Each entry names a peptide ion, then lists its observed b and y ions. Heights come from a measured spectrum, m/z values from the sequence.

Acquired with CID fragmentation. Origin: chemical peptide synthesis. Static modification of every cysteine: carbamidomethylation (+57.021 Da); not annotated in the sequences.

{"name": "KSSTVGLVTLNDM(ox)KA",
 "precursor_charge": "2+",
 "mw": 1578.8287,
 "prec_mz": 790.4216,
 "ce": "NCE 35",
 "data": {"365.185": [2093, "y3"], "386.732": [465, "b8²⁺"], "404.214": [233, "b4"], "503.282": [698, "b5"], "560.304": [698, "b6"], "594.255": [698, "y5"], "608.333": [465, "b12²⁺"], "673.388": [3022, "b7"], "681.850": [465, "b13²⁺"], "682.858": [1163, "y13²⁺"], "707.339": [1628, "y6"], "726.374": [2558, "y14²⁺"], "745.898": [6279, "b14²⁺"], "772.456": [9999, "b8"], "808.387": [2093, "y7"], "873.504": [1163, "b9"], "907.455": [1860, "y8"], "986.588": [1163, "b10"], "1020.539": [698, "y9"], "1077.561": [3022, "y10"], "1100.631": [465, "b11"], "1176.629": [698, "y11"], "1215.658": [3488, "b12"], "1277.677": [698, "y12"], "1362.693": [698, "b13"], "1364.709": [233, "y13"], "1451.741": [465, "y14"]}}

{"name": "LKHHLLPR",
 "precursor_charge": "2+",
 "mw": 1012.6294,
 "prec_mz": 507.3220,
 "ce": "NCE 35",
 "data": {"175.119": [800, "y1"], "242.186": [1300, "b2"], "272.172": [1000, "y2"], "318.203": [1300, "y5²⁺"], "371.740": [2900, "b6²⁺"], "379.245": [600, "b3"], "385.256": [1800, "y3"], "386.732": [9999, "y6²⁺"], "420.266": [200, "b7²⁺"], "450.780": [5898, "y7²⁺"], "498.340": [8197, "y4"], "516.304": [400, "b4"], "629.388": [800, "b5"], "635.399": [4299, "y5"], "742.472": [1100, "b6"], "772.458": [5400, "y6"], "839.525": [300, "b7"]}}

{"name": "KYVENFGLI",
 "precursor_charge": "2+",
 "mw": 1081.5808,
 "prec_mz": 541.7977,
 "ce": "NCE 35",
 "data": {"245.186": [1800, "y2"], "260.642": [300, "b4²⁺"], "292.166": [400, "b2"], "302.207": [1100, "y3"], "317.663": [200, "b5²⁺"], "391.234": [3401, "b3"], "419.708": [1200, "b7²⁺"], "449.276": [2700, "y4"], "476.250": [7997, "b8²⁺"], "520.277": [4899, "b4"], "563.319": [1500, "y5"], "634.320": [1400, "b5"], "692.361": [3100, "y6"], "781.388": [2199, "b6"], "791.430": [700, "y7"], "838.409": [4499, "b7"], "951.493": [9999, "b8"], "954.493": [200, "y8"]}}

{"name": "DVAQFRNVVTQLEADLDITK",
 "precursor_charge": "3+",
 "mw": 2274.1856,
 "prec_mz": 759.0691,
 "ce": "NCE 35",
 "data": {"248.160": [600, "y2"], "286.140": [100, "b3"], "361.245": [600, "y3"], "414.198": [200, "b4"], "452.735": [200, "y8²⁺"], "465.743": [1300, "b8²⁺"], "476.271": [2300, "y4"], "509.277": [400, "y9²⁺"], "515.277": [1600, "b9²⁺"], "561.267": [200, "b5"], "565.801": [800, "b10²⁺"], "573.306": [600, "y10²⁺"], "589.356": [1200, "y5"], "623.830": [1300, "y11²⁺"], "629.831": [2600, "b11²⁺"], "673.364": [700, "y12²⁺"], "686.373": [9999, "b12²⁺"], "704.383": [3200, "y6"], "717.368": [400, "b6"], "722.898": [300, "y13²⁺"], "750.894": [600, "b13²⁺"], "775.420": [5000, "y7"], "779.920": [100, "y14²⁺"], "786.412": [2500, "b14²⁺"], "831.411": [300, "b7"], "843.926": [2400, "b15²⁺"], "857.970": [300, "y15²⁺"], "900.468": [3601, "b16²⁺"], "904.462": [8300, "y8"], "930.479": [1500, "b8"], "931.505": [1400, "y16²⁺"], "957.981": [2199, "b17²⁺"], "995.534": [200, "y17²⁺"], "1014.523": [3300, "b18²⁺"], "1017.546": [3000, "y9"], "1029.548": [2900, "b9"], "1031.052": [2199, "y18²⁺"], "1065.047": [2700, "b19²⁺"], "1130.595": [800, "b10"], "1145.605": [700, "y10"], "1246.652": [1200, "y11"], "1258.654": [600, "b11"], "1345.721": [100, "y12"], "1371.738": [100, "b12"]}}

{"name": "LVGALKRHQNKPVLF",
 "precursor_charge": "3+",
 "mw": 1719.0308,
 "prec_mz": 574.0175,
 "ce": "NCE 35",
 "data": {"213.160": [400, "b2"], "279.170": [400, "y2"], "341.218": [200, "b4"], "438.282": [200, "b8²⁺"], "454.302": [200, "b5"], "475.292": [400, "y4"], "491.777": [800, "y8²⁺"], "502.312": [100, "b9²⁺"], "559.333": [400, "b10²⁺"], "623.381": [500, "b11²⁺"], "633.875": [600, "y10²⁺"], "671.907": [2800, "b12²⁺"], "690.417": [700, "y11²⁺"], "717.429": [100, "y6"], "721.441": [1800, "b13²⁺"], "725.936": [400, "y12²⁺"], "754.446": [9999, "y13²⁺"], "777.983": [2700, "b14²⁺"], "803.981": [500, "y14²⁺"]}}